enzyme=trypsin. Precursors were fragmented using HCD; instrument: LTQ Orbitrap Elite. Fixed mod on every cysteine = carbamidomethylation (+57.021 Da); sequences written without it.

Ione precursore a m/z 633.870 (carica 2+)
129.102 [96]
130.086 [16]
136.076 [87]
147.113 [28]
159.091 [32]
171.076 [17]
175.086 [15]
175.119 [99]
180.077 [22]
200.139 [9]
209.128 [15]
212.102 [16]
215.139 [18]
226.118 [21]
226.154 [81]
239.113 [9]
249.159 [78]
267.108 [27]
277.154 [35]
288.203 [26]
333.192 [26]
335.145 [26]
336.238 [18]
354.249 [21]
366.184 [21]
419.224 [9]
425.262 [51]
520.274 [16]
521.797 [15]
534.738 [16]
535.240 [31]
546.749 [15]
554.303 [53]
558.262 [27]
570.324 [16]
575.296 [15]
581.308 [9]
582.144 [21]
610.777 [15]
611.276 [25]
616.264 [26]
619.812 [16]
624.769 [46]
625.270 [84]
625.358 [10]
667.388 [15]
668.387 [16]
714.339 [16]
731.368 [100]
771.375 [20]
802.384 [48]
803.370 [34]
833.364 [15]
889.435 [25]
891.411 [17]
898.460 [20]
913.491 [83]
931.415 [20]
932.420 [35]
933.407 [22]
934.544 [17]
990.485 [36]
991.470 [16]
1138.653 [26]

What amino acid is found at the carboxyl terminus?
Lysine, written K.

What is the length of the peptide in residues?
10 amino acid residues.

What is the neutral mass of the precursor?
By the relation M = (m/z − 1.00728) × 2, M is 1265.725 Da.

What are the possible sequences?
* KPKPQINQWK [good, 95%]

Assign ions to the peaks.
y1-18 = 129.102, y1-17 = 130.086, y1 = 147.113, immonium W = 159.091, b2-17 = 209.128, b2 = 226.154, y2 = 333.192, b3-18 = 336.238, b3 = 354.249, y4-17 = 558.262, y4 = 575.296, precursor-17(2+) = 625.358, y7 = 913.491, b8 = 934.544
Another precursor seems to contribute: LYTSAPNTSQGK, charge 2, m/z 633.82; its peaks: b2 = 277.154, y4 = 419.224, y5 = 520.274, y7 = 731.368, y9 = 889.435, y10 = 990.485